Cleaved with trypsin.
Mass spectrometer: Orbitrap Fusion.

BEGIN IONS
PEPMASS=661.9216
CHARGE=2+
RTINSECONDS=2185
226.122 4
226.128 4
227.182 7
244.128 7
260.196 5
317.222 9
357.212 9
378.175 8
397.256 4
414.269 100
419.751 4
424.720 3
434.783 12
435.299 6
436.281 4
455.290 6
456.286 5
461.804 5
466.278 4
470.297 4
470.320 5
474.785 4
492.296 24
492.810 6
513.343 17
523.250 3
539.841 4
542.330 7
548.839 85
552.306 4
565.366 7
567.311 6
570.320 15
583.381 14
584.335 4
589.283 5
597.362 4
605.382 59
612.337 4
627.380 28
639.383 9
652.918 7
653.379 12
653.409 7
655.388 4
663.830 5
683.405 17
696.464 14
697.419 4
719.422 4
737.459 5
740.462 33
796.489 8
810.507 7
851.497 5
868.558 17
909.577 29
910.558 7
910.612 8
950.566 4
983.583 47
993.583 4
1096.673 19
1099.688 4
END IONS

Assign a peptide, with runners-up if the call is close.
1. ILLDKINVPGIK	99%

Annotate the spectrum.
y4 414.27
y10^2 548.84
y11^2 605.38
y9 983.58
y7 740.46
b8 909.58
y6 627.38
y9^2 492.30
y10 1096.67
y8 868.56
y5 513.34
b6 696.46
b5 583.38
y8^2 434.78
internal LDK 357.21
y3 317.22
precursor-NH3^2 653.41
b5-H2O 565.37
precursor-H2O^2 652.92
b7 810.51
internal DK 244.13
b4 455.29
y2 260.20
y10-H2O^2 539.84
internal LLDK 470.30

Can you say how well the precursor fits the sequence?
Theoretical m/z = 661.9239, thus error = -3.5 ppm.

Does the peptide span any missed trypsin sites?
1 missed, following K5.